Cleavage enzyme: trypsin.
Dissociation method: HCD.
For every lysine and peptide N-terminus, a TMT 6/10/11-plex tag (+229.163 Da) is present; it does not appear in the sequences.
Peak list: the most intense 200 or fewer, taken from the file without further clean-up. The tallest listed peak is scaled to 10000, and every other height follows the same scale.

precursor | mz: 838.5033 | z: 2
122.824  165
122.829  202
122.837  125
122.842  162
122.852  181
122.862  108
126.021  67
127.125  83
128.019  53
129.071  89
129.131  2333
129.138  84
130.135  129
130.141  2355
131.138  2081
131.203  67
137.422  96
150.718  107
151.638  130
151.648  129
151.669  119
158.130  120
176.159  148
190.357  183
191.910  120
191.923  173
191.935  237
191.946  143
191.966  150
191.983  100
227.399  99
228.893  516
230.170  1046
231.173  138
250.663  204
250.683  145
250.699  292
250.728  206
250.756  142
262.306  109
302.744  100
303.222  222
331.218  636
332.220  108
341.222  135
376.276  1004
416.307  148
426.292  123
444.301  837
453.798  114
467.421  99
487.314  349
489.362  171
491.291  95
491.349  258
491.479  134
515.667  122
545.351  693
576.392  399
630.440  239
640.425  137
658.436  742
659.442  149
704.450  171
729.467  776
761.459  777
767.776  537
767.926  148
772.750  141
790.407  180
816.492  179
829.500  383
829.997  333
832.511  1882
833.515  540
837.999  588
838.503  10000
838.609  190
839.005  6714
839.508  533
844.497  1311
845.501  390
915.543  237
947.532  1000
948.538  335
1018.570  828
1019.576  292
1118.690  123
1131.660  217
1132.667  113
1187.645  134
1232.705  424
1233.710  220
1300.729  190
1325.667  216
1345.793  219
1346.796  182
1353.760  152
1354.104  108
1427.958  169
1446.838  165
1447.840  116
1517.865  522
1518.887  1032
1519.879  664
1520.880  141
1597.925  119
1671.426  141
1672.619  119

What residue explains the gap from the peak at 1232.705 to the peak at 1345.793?
The interval measures 113.088 and matches leucine or isoleucine (L/I), residue mass 113.084.

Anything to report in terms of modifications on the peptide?
Yes, this peptide carries deamidation on N6.

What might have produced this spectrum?
TITLAN[Deamidated]AGQSIK, very strong

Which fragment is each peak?
precursor(2+) at 838.503; precursor(2+) M+1 at 839.005; tag reporter at 130.141; tag reporter at 129.131; tag reporter at 131.138; y6 at 832.511; b6 at 844.497; cleaved tag at 230.170; y1 at 376.276; y7 at 947.532; b2 at 444.301; y8 at 1018.570; b5 at 729.467; b4 at 658.436; b3 at 545.351; b1 at 331.218; y6 M+1 at 833.515; precursor(2+) M+2 at 839.508; y10 at 1232.705; y3 at 576.392; b6 M+1 at 845.501; precursor-18(2+) at 829.500; y7 M+1 at 948.538; precursor-18(2+) M+1 at 829.997; y8 M+1 at 1019.576; a4 at 630.440; b7 at 915.543; a1 at 303.222; y10 M+1 at 1233.710; y11 at 1345.793; y9 at 1131.660; b11 at 1300.729; y11 M+1 at 1346.796; y2 at 489.362; y4 at 704.450; b4 M+1 at 659.442; a2 at 416.307; cleaved tag M+1 at 231.173; b4-18 at 640.425; b10 at 1187.645; tag reporter at 130.135; b2-18 at 426.292; y9 M+1 at 1132.667; b1 M+1 at 332.220; tag reporter at 129.138; tag reporter at 127.125